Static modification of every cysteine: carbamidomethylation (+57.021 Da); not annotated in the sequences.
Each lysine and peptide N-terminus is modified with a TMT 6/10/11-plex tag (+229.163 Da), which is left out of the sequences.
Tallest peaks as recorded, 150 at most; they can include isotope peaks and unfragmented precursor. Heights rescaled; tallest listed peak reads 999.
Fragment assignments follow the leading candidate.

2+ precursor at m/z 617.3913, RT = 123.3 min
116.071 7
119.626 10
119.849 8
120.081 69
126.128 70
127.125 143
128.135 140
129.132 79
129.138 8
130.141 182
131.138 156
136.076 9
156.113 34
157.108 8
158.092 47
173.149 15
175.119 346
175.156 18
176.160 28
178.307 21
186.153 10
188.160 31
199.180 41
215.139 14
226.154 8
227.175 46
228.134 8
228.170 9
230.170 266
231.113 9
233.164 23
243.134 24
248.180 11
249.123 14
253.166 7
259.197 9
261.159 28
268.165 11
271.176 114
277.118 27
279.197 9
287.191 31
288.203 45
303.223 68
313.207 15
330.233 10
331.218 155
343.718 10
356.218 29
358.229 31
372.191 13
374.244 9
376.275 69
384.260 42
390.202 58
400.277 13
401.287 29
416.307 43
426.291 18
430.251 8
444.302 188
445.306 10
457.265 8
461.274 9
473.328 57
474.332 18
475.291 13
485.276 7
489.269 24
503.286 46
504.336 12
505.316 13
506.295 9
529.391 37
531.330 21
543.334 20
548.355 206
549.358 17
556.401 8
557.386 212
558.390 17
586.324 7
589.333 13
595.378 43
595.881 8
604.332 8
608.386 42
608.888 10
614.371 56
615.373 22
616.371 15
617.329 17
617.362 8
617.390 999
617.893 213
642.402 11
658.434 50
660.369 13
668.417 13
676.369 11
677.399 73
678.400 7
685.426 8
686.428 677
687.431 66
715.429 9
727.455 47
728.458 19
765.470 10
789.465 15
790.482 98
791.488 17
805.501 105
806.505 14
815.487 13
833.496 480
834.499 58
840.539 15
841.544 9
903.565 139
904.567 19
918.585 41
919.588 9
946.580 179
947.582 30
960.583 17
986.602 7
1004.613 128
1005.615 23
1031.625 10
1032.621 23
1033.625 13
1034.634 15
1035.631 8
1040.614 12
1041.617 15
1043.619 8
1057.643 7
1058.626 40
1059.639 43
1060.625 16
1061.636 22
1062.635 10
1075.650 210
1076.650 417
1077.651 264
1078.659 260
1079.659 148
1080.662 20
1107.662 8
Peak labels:
* 175.119 = y1
* 288.203 = y2
* 401.287 = y3
* 548.355 = y4
* 677.399 = y5
* 790.482 = y6
* 903.565 = y7
* 331.218 = b1
* 444.302 = b2
* 557.386 = b3
* 686.428 = b4
* 833.496 = b5
* 946.580 = b6
* 157.108 = y1-H2O
* 158.092 = y1-NH3
* 271.176 = y2-NH3
* 384.260 = y3-NH3
* 531.330 = y4-NH3
* 660.369 = y5-NH3
* 426.291 = b2-H2O
* 668.417 = b4-H2O
* 815.487 = b5-H2O
* 303.223 = a1
* 416.307 = a2
* 529.391 = a3
* 658.434 = a4
* 805.501 = a5
* 918.585 = a6
* 608.386 = precursor-H2O++
* 617.390 = precursor++
* 199.180 = internal-LI-CO
* 215.139 = internal-IE-CO
* 227.175 = internal-LI
* 233.164 = internal-FL-CO
* 243.134 = internal-IE
* 249.123 = internal-EF-CO
* 261.159 = internal-FL
* 277.118 = internal-EF
* 356.218 = internal-LIE
* 372.191 = internal-IEF-H2O
* 374.244 = internal-FLL
* 390.202 = internal-IEF
* 503.286 = internal-LIEF
* 120.081 = F immonium
* 230.170 = whole tag
* 126.128 = tag reporter
* 127.125 = tag reporter
* 128.135 = tag reporter
* 129.132 = tag reporter
* 129.138 = tag reporter
* 130.141 = tag reporter
* 131.138 = tag reporter
* 445.306 = b2 isotope
* 549.358 = y4 isotope
* 558.390 = b3 isotope
* 608.888 = precursor-H2O++ isotope
* 617.893 = precursor++ isotope
* 678.400 = y5 isotope
* 687.431 = b4 isotope
* 791.488 = y6 isotope
* 806.505 = a5 isotope
* 834.499 = b5 isotope
* 904.567 = y7 isotope
* 919.588 = a6 isotope
* 947.582 = b6 isotope
Candidate: TLIEFLLR
Probability: 99%
Other possibilities: n/a
Molecular formula: C56[13C]4H101N12[15N]O14; Theoretical neutral mass: 1232.7695 Da; Precursor error: -1.2 ppm; Bond coverage: 7 of 7; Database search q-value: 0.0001; Protein: Cytosol aminopeptidase (Lap3, Q9CPY7); Residues: 506-513; Order not shown by the fragments: none

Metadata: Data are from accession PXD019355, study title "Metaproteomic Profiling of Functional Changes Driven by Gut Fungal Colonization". The sample comes from Mus musculus. The protease used was trypsin. Mass spectrometer Orbitrap Fusion Lumos, fragmentation HCD.